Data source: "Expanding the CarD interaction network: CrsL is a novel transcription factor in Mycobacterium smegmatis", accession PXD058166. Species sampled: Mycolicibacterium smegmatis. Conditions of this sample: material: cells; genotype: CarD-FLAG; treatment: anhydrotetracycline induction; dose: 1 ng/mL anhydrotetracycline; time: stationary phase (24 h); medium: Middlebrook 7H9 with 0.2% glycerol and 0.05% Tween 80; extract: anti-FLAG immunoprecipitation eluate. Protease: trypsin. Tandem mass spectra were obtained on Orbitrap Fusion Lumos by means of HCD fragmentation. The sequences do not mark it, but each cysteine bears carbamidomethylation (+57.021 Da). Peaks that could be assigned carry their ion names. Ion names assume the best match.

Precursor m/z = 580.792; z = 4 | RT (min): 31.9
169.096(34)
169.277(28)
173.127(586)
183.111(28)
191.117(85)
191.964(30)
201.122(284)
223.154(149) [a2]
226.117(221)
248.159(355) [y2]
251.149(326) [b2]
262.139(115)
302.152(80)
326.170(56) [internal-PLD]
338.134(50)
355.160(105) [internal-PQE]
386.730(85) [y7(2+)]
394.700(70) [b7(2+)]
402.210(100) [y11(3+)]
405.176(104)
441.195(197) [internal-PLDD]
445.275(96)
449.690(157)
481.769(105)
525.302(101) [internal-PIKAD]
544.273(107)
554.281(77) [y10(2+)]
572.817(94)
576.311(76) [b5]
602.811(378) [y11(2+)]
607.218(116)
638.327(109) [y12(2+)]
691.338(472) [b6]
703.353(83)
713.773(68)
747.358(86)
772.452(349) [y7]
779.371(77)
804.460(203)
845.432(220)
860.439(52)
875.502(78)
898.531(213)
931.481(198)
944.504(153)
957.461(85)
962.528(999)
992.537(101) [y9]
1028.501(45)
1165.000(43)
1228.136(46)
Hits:
- HLPLDDPQEAPDGYPIKADTK	0.99
Mods: none
Theoretical neutral mass: 2319.1383 Da
Share of listed intensity explained: 38%
Species: Mycolicibacterium smegmatis
Observed mass: 2319.139 Da
Termini: one end was not made by the enzyme
Stretches of unproven order: H1-L2, P3-D5, Q8-E9, G13-Y14, P15-D19, T20-K21